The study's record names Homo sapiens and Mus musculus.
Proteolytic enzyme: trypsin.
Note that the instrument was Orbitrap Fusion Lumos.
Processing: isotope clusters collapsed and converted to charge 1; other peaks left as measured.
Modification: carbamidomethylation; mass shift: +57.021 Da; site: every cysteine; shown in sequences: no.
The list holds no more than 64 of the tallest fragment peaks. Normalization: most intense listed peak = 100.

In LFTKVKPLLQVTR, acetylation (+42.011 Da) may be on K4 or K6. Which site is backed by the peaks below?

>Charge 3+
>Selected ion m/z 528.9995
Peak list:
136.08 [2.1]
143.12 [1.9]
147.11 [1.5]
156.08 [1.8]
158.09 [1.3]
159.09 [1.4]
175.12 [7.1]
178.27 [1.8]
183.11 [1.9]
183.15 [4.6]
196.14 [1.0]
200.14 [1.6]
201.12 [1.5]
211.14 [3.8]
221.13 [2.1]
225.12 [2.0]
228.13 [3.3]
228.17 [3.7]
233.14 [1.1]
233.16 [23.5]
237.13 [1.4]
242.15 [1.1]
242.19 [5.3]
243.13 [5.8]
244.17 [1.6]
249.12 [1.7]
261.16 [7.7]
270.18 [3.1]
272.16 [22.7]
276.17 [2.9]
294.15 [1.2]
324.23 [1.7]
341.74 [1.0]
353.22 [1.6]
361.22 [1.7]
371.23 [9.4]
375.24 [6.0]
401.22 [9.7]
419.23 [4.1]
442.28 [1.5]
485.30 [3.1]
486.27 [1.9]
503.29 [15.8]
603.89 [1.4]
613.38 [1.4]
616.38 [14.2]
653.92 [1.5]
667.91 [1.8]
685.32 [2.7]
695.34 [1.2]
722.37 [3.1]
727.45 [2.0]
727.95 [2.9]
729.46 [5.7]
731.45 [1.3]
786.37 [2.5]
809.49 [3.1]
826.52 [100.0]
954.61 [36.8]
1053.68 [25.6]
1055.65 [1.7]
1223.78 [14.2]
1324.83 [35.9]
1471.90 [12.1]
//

Modified at K4: LFTK(+42.01)VKPLLQVTR. Ion evidence (y8 at 954.61 and y9 at 1053.68) fits K4, not K6.

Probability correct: 90%
Annotated peaks:
143.12 → immonium K(ac)
158.09 → y1-NH3
175.12 → y1
183.11 → int VT-H2O
183.15 → int PL-CO
200.14 → int QV-CO
201.12 → int VT
211.14 → int PL
221.13 → int FT-CO
228.13 → int QV
228.17 → int VK
233.16 → a2
242.15 → int LQ
242.19 → int K(+42.01)V-CO
244.17 → int TK(+42.01)-CO
249.12 → int FT
261.16 → b2
270.18 → int K(+42.01)V
272.16 → int TK(+42.01)
276.17 → y2
324.23 → int PLL
353.22 → int TK(+42.01)V-H2O
371.23 → int TK(+42.01)V
375.24 → y3
401.22 → int FTK(+42.01)-H2O
419.23 → int FTK(+42.01)
442.28 → y11^3+
486.27 → y4-NH3
503.29 → y4
603.89 → y10-NH3^2+
616.38 → y5
653.92 → y11-H2O^2+
727.45 → y12-H2O^2+
727.95 → y12-NH3^2+
729.46 → y6
809.49 → y7-NH3
826.52 → y7
954.61 → y8
1053.68 → y9
1223.78 → y10
1324.83 → y11
1471.90 → y12